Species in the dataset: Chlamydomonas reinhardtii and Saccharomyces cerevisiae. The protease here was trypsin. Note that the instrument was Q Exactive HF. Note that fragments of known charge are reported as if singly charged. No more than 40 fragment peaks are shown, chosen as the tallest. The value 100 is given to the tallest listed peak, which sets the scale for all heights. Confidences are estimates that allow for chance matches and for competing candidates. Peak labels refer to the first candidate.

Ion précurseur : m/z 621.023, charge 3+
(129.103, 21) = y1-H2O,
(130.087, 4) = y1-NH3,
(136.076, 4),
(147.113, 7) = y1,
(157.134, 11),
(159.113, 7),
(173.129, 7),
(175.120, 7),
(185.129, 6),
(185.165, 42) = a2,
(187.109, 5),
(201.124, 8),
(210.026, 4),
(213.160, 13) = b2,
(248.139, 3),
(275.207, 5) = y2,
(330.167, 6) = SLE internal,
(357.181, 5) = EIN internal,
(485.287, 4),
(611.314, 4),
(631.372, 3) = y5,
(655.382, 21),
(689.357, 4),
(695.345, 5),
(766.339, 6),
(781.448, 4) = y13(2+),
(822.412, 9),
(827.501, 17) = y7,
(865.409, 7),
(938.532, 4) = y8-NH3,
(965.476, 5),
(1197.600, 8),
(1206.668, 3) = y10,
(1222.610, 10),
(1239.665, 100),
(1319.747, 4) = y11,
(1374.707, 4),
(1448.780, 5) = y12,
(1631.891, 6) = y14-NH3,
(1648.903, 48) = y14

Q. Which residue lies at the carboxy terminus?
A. Lysine (K)

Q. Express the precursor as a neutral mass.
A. Result 1860.047 Da; calc: (m/z − 1.00728) × 3.

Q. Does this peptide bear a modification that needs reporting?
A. The answer is no.

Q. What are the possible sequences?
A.
1. VISLEINHQPVQEVKK: 99%

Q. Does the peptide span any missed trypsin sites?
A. The peptide has 1, after K15.